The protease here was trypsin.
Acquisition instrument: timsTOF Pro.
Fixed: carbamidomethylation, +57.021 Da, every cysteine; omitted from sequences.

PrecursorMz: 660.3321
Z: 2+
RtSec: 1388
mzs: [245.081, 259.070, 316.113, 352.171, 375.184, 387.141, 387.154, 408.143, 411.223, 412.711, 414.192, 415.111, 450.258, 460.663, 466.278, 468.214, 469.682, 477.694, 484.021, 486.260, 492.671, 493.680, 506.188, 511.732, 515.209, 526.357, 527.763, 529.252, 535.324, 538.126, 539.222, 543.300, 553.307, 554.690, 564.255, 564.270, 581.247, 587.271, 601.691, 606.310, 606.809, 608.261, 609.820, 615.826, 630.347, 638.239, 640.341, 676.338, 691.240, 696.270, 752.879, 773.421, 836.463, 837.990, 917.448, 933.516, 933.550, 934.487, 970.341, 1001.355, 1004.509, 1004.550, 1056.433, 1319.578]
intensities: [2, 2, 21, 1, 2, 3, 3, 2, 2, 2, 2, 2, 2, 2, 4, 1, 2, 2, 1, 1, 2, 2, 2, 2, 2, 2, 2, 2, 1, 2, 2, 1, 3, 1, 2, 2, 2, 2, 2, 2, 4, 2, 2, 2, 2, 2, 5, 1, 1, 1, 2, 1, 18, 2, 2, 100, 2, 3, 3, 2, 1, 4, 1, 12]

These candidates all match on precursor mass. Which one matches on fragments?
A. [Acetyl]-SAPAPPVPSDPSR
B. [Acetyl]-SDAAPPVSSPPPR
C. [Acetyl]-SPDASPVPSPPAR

Choose B, [Acetyl]-SDAAPPVSSPPPR.

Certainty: high, 99%
Matched peaks: b2 (245.081); b3 (316.113); b4 (387.154); y4 (466.278); y5 (553.307); b6 (581.247); y6 (640.341); y8 (836.463); y9 (933.516); y10 (1004.550)